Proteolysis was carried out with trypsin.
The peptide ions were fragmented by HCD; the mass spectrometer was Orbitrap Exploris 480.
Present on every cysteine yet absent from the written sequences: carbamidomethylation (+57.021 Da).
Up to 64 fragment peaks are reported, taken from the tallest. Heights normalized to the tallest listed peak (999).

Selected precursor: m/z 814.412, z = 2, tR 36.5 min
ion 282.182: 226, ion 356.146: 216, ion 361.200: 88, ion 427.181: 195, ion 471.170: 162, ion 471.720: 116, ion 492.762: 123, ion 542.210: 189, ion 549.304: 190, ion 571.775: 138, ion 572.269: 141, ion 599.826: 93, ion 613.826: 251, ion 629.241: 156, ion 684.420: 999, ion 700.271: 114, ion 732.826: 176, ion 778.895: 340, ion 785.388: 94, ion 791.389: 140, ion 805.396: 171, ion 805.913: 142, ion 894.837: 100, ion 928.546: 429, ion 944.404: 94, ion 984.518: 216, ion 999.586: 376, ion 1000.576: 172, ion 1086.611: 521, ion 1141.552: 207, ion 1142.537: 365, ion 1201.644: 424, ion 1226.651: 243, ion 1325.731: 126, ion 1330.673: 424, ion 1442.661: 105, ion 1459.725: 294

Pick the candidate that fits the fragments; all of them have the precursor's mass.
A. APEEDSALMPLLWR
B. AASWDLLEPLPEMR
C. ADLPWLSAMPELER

A - APEEDSALMPLLWR. Per candidate, the matched b and y ions number 14 for A, 4 for B and 1 for C.

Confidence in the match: 99%
Fragment matches: 356.146 int PEE, 361.200 y2, 427.181 b4, 471.170 int PEED, 542.210 b5, 629.241 b6, 684.420 y5, 700.271 b7, 778.895 y13++, 805.396 precursor-H2O++, 928.546 y7, 944.404 b9, 999.586 y8, 1086.611 y9, 1201.644 y10, 1330.673 y11, 1459.725 y12